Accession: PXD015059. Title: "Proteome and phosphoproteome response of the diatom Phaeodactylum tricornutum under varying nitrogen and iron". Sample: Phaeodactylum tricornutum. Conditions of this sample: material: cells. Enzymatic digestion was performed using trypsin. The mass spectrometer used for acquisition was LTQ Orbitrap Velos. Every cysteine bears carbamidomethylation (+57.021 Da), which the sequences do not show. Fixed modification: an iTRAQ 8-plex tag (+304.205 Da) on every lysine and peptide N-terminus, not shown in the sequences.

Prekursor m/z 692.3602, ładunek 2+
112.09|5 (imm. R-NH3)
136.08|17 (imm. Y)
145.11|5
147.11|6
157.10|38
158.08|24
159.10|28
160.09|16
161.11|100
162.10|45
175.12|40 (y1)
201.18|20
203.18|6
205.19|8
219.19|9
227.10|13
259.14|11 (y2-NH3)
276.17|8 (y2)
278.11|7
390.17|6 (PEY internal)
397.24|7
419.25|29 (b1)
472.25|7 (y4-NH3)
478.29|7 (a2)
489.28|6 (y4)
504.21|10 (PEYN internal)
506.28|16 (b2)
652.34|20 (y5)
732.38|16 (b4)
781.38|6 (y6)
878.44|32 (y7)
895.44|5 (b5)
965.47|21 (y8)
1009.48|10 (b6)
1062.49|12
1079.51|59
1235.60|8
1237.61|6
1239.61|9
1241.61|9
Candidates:
1) NSPEYNVTR (almost certain, 99%)
Molecular formula: C52[13C]7H94N17[15N]O20 | Monoisotopic mass: 1382.7097 Da | Backbone bonds with an ion: 8 of 8 | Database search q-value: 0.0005 | Source protein: Lon protease homolog, mitochondrial (PHATRDRAFT_18202, B7FSL4) | Location: 363-371 | Taxon: Phaeodactylum tricornutum | Order not fixed by the main ion series: none